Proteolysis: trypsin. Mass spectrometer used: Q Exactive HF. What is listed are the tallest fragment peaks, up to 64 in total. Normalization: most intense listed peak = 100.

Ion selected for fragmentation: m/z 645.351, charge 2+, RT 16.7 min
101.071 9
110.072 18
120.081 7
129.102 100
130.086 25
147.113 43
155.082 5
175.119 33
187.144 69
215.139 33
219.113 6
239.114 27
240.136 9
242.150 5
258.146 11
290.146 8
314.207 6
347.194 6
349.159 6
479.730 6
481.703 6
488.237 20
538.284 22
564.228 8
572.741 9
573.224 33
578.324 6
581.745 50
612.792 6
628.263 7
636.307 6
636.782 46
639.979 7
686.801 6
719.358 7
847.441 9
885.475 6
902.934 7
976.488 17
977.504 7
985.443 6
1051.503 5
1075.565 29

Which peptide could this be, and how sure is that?
TIVEKEESVQK, confident, 99%

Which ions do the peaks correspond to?
129.102 = y1-H2O, 187.144 = a2, 147.113 = y1, 215.139 = b2, 1075.565 = y9, 130.086 = y1-NH3, 538.284 = y9 2+, 976.488 = y8, 258.146 = y2-NH3, 101.071 = imm Q, 847.441 = y7, 719.358 = y6, 314.207 = b3

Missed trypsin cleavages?
Yes, 1: after K5.

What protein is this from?
Protein CIP2A (A0A7M7GB22), residues 764 to 774.

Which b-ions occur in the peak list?
b2 and b3.